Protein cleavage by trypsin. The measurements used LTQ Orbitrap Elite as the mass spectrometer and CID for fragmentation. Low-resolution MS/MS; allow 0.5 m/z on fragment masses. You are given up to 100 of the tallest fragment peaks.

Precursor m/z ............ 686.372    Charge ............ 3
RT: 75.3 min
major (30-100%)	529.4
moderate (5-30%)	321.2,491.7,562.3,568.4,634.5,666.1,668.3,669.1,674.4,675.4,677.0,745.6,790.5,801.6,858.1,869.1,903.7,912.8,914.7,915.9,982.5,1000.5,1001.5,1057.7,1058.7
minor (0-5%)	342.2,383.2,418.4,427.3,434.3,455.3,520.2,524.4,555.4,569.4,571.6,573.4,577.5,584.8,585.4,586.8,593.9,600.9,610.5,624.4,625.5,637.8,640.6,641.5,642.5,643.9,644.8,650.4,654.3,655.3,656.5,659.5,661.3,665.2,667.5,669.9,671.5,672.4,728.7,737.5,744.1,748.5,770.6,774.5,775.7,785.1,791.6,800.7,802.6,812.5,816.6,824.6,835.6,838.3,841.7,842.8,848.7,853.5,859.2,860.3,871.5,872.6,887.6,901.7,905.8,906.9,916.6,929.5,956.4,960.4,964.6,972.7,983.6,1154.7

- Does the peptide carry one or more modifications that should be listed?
  The answer is no.

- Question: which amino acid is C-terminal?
  Lysine, symbol K.

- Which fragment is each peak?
  321.2 -> y3, 434.3 -> y4, 455.3 -> b4, 529.4 -> y10²⁺, 562.3 -> y5, 568.4 -> b5, 569.4 -> b5+i, 675.4 -> y6, 790.5 -> y7, 791.6 -> y7+i, 853.5 -> b8-H2O, 871.5 -> b8, 912.8 -> b17²⁺, 982.5 -> b9-H2O, 983.6 -> b9-H2O+i, 1000.5 -> b9, 1001.5 -> b9+i, 1057.7 -> y10, 1058.7 -> y10+i, 1154.7 -> b11

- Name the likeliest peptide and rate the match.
  IIDIIDSTEPGLDIQISSK
Confidence: very high

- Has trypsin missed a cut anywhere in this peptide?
  The peptide contains none.

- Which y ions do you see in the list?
  y3, y4, y5, y6, y7 and y10.